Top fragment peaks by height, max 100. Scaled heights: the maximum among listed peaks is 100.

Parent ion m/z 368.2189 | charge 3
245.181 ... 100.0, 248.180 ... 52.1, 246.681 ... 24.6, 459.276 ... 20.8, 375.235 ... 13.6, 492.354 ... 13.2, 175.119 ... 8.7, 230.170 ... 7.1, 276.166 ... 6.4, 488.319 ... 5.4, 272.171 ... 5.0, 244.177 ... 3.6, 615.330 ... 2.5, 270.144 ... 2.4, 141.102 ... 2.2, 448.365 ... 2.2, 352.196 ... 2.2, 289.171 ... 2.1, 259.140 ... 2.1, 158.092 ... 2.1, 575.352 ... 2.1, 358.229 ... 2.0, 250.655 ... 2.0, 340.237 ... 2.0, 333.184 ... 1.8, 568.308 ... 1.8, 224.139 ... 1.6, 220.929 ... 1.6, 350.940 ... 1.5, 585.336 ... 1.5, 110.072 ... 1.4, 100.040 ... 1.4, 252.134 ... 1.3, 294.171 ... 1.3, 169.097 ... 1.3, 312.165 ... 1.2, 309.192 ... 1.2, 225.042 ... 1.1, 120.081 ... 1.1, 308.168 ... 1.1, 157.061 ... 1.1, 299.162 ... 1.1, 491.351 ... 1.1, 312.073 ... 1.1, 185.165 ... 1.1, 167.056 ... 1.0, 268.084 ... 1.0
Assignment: (+229.16)-QQEISIR
Estimated confidence: fairly high
Formula: C44[13C]4H84N13[15N]O15
Theoretical neutral mass: 1101.6345 Da
Cleavages seen: 4 of 6
Source protein: Type I restriction endonuclease subunit R (DQK91_20980, A0A6P1ZBI7)
Precursor neutral mass: 1101.635 Da
Order not fixed by the main ion series: Q2-E3, S5-I6
Interpreted peaks:
158.092	y1-NH3
175.119	y1
230.170	whole tag
358.229	b1
375.235	y3
488.319	y4
615.330	b3

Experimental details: The origin of the sample is Oceanidesulfovibrio marinus. Sample conditions: run type: fraction series; strain: CS1; material: cells. Protease: trypsin. MS/MS on Q Exactive Plus, fragmentation by HCD.